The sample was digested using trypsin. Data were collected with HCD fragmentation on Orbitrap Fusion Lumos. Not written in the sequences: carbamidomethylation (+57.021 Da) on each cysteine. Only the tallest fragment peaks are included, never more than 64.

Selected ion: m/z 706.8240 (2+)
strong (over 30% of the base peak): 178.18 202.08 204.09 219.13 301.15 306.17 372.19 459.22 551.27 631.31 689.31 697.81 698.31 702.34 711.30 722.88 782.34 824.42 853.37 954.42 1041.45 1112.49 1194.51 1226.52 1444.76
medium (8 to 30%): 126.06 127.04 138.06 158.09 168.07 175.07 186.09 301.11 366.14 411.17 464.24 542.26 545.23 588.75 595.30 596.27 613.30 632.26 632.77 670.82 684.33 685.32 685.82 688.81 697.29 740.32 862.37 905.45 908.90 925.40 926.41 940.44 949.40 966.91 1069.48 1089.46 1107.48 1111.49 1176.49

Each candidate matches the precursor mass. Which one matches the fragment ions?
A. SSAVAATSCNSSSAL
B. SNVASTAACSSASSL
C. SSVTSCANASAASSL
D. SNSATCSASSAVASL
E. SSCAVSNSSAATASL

The answer is B, SNVASTAACSSASSL. Matched b and y ion counts: 3 for A, 20 for B, 5 for C, 3 for D and 3 for E.

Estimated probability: 0.99
Marked peaks:
219.13	y2
711.30	y7
782.34	y8
301.15	b3
372.19	b4
1041.45	y11
698.31	prec-NH3^2
697.81	prec-H2O^2
1112.49	y12
551.27	y6
954.42	y10
853.37	y9
702.34	b8
1194.51	b13
306.17	y3
202.08	b2
631.31	b7
459.22	b5
862.37	b9
1107.48	b12
1176.49	b13-H2O
542.26	b6-H2O
1089.46	b12-H2O
684.33	b8-H2O
464.24	y5
949.40	b10
613.30	b7-H2O
685.32	b8-NH3
175.07	internal-SS